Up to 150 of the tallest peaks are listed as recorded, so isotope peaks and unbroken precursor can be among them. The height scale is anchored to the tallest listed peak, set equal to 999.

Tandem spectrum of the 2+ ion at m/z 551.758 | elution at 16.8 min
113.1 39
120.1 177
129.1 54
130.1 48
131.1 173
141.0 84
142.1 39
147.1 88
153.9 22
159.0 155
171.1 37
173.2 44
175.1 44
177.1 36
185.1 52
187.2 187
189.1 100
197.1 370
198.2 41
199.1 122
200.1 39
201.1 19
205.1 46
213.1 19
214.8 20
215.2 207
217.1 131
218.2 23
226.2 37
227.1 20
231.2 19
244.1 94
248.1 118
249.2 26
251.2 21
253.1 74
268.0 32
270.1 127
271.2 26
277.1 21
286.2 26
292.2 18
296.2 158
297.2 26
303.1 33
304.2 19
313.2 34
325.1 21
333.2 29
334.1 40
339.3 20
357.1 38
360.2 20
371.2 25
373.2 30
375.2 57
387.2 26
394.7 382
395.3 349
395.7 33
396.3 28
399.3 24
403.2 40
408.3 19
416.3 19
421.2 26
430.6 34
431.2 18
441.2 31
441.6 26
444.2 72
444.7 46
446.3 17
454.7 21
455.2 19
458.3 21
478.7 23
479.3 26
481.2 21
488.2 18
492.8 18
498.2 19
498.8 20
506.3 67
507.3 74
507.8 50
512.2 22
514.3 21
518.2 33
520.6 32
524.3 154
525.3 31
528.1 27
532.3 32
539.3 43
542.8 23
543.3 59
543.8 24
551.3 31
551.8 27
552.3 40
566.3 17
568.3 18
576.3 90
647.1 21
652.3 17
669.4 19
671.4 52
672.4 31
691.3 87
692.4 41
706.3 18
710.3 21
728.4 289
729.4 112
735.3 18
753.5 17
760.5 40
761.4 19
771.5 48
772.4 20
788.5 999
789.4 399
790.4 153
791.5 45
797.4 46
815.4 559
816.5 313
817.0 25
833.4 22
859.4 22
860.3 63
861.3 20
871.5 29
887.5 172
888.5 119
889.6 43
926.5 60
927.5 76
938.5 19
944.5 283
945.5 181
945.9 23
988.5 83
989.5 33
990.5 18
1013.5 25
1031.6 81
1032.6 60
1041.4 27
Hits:
1) ASESGFEFTK, probability 99%
Chemical formula: C49H71N11O18
Intensity explained: 35%
Bonds covered: 9 of 9
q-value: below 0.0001
Source protein: histidine kinase (Nmar_1349, A9A2K6)
Organism: Nitrosopumilus maritimus
Precursor neutral mass: 1101.501 Da
Peak assignments: 120.1 immonium F | 129.1 y1-H2O | 131.1 a2 | 141.0 b2-H2O | 147.1 y1 | 159.0 b2 | 248.1 y2 | 270.1 b3-H2O | 357.1 b4-H2O | 375.2 b4 | 395.3 y3 | 506.3 y4-H2O | 524.3 y4 | 525.3 y4 M+1 | 671.4 y5 | 710.3 y6-H2O | 728.4 y6 | 729.4 y6 M+1 | 797.4 y7-H2O | 815.4 y7 | 816.5 y7 M+1 | 926.5 y8-H2O | 944.5 y8 | 945.5 y8 M+1 | 1013.5 y9-H2O | 1031.6 y9 | 1032.6 y9 M+1

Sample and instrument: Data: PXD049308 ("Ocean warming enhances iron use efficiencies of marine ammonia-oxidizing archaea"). Organism of origin: Nitrosopumilus maritimus SCM1. Sample conditions: strain: SCM1; material: whole cells; medium: trace metal clean medium with 1 mM ammonia. The protease here was trypsin. The instrument was Orbitrap Fusion. Fragment tolerance: 0.5 m/z.